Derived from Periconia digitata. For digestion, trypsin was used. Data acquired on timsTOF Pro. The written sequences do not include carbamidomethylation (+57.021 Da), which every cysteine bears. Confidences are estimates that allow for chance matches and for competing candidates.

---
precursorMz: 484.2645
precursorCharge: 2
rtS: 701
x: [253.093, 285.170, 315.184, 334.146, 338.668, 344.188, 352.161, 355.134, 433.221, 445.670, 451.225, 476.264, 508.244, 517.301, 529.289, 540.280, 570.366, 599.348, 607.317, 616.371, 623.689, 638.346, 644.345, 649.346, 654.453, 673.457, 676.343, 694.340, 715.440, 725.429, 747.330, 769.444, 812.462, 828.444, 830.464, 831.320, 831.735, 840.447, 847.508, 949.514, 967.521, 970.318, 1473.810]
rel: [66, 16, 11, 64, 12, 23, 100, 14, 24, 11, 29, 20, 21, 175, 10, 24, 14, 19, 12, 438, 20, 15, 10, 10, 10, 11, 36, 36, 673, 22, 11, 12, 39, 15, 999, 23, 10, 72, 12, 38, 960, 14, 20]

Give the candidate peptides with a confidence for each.
#1 HDVVGVSVR, probability 99%

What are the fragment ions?
b_2+ 253.093, b_3-H2O+ 334.146, b_7-H2O++ 338.668, y_3-NH3+ 344.188, b_3+ 352.161, b_4-H2O+ 433.221, b_4+ 451.225, b_5+ 508.244, y_5+ 517.301, y_6-NH3+ 599.348, b_6+ 607.317, y_6+ 616.371, b_7-H2O+ 676.343, b_7+ 694.340, y_7+ 715.440, y_8-H2O+ 812.462, y_8+ 830.464, precursor+ 967.521

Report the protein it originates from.
Uncharacterized protein (PDIGIT_LOCUS2500, A0A9W4XF69), residues 188 to 196.

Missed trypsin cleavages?
Count: 0.

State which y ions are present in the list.
y5, y6, y7 and y8.